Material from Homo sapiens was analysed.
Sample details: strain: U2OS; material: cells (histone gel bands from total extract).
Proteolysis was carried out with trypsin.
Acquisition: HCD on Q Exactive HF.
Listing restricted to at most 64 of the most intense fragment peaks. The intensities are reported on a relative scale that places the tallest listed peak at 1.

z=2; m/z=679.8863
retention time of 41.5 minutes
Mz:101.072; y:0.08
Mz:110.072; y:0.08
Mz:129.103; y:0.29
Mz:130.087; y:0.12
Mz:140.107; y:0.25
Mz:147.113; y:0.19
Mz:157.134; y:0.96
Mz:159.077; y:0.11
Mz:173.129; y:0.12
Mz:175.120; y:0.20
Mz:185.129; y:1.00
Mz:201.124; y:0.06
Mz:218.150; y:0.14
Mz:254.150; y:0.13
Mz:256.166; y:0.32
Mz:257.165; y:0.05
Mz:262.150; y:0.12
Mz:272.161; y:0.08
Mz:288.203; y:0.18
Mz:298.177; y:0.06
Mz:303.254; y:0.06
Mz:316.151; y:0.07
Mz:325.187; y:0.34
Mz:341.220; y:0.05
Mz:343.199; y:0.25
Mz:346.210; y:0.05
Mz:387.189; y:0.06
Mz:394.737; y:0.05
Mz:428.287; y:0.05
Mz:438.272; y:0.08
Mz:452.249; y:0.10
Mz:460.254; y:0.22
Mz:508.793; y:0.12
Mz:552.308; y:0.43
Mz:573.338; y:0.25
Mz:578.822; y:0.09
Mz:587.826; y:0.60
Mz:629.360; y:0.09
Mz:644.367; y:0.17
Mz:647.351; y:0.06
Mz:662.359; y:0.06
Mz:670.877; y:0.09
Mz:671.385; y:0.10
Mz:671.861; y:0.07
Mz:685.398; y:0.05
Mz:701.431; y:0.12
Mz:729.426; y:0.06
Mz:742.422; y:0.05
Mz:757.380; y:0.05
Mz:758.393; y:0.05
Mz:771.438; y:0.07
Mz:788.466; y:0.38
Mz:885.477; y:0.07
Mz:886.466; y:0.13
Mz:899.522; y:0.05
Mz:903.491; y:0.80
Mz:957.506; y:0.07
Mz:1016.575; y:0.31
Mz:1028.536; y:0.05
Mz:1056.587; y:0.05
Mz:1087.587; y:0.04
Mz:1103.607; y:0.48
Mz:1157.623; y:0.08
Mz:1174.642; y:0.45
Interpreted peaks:
m/z 147.11: y1 +K
m/z 218.15: y2 +A
m/z 346.21: y3 +Q
m/z 460.25: y4 +N
m/z 573.34: y5 +L
m/z 701.43: y6 +K
m/z 788.47: y7 +S
m/z 394.74: y7++
m/z 903.49: y8 +D
m/z 452.25: y8++
m/z 1016.58: y9 +I
m/z 508.79: y9++
m/z 1103.61: y10 +S
m/z 552.31: y10++
m/z 1174.64: y11 +A
m/z 587.83: y11++
m/z 644.37: y12++ +L
m/z 185.13: b2 +AL
m/z 256.17: b3 +A
m/z 343.20: b4 +S
m/z 899.52: b9
m/z 129.10: y1-H2O
m/z 130.09: y1-NH3
m/z 201.12: y2-NH3
m/z 771.44: y7-NH3
m/z 885.48: y8-H2O
m/z 886.47: y8-NH3
m/z 1157.62: y11-NH3
m/z 578.82: y11-H2O++
m/z 325.19: b4-H2O
m/z 438.27: b5-H2O
m/z 157.13: a2
m/z 670.88: precursor-H2O++
m/z 159.08: int(AS)
m/z 254.15: int(LAS-H2O)
m/z 272.16: int(LAS)
m/z 316.15: int(SID)
m/z 387.19: int(ASID)
m/z 101.07: immonium Q
Peptide call: ALASIDSKLNQAK (confidence 0.99)
Elemental formula: C58H103N17O20 | Precursor error: +1.1 ppm | Share of listed intensity explained: 82% | Cleavages seen: 12 of 12 | From protein: Vinculin (VCL, P18206) | Organism: Homo sapiens | Precursor neutral mass: 1357.758 Da | Residues the ladder does not order: none